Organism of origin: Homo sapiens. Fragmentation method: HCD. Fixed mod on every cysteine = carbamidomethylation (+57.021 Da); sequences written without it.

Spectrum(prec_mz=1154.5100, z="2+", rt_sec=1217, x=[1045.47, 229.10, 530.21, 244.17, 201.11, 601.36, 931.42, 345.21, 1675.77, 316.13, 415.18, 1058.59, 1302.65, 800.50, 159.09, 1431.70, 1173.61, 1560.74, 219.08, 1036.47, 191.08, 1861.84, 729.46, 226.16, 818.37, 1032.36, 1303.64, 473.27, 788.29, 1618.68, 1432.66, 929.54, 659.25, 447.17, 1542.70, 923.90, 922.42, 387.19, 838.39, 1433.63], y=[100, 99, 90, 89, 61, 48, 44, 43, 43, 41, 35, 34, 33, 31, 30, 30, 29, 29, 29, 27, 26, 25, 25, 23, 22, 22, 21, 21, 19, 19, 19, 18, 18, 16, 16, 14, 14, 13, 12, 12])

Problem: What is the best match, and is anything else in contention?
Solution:
1) SMPMWDEEEDEEAKKQTPK [very high, 99%]

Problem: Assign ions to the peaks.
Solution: 1045.47 y_17 2+, 229.10 internal MP, 530.21 internal PMWD, 244.17 y_2, 201.11 internal MP-CO, 601.36 y_5, 931.42 y_15 2+, 345.21 y_3, 1675.77 y_14, 316.13 b_3, 415.18 internal PMW, 1058.59 y_9, 1302.65 y_11, 800.50 y_7, 159.09 imm. W, 1431.70 y_12, 1173.61 y_10, 1560.74 y_13, 219.08 b_2, 1036.47 y_17-H2O 2+, 191.08 a_2, 1861.84 y_15, 729.46 y_6, 226.16 y_2-H2O, 473.27 y_4, 788.29 internal PMWDEE, 929.54 y_8, 659.25 internal PMWDE, 447.17 b_4, 922.42 y_15-H2O 2+, 838.39 y_14 2+

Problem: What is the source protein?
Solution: Filamin-A (FLNA, P21333), residues 151 to 169.

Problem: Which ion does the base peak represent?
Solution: m/z 1045.47 corresponds to y_17 2+, i.e. the last 17 residues (PMWDEEEDEEAKKQTPK), charge 2+.

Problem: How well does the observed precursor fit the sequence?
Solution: The m/z should be 1154.5090 in theory, so the error is +0.8 ppm.

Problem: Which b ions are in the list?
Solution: b2, b3 and b4.